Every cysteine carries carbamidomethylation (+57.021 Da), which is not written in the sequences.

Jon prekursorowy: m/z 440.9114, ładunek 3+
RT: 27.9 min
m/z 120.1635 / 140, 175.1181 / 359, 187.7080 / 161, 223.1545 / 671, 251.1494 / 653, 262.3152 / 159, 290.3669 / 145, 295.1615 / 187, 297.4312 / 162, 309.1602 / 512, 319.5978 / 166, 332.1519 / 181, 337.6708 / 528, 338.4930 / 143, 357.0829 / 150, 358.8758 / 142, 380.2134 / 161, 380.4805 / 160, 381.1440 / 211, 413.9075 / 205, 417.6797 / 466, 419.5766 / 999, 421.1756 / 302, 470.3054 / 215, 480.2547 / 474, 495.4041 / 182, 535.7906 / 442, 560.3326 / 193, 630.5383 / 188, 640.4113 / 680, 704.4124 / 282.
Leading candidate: HITAGHGIM[Oxidation]LVR (confidence 90%)
Modifications: oxidation on M9
Chemical formula: C57H97N19O15S
Cleavages seen: 5 of 11
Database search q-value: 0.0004
Species: Nitrososphaera viennensis
Precursor neutral mass: 1319.712 Da
Interpreted peaks:
- 175.1181: y1
- 704.4124: y6
- 535.7906: y10^2
- 251.1494: b2
- 480.2547: b5
- 309.1602: b6^2
- 337.6708: b7^2
- 470.3054: y4-CH4SO
- 640.4113: y6-CH4SO
- 223.1545: a2
- 419.5766: parent-CH4SO^3

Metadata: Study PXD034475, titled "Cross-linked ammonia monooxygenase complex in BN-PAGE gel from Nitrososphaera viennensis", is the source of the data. The origin of the sample is Nitrososphaera viennensis EN76. Sample conditions: strain: EN76; material: membrane protein complex (ammonia monooxygenase band); treatment: DSSO cross-linking; medium: freshwater medium with ammonium chloride and pyruvate, continuous culture; extract: DDM membrane extract, BN-PAGE band 7. Protein cleavage by trypsin. Instrument used: Q Exactive HF. Fragmentation used: HCD.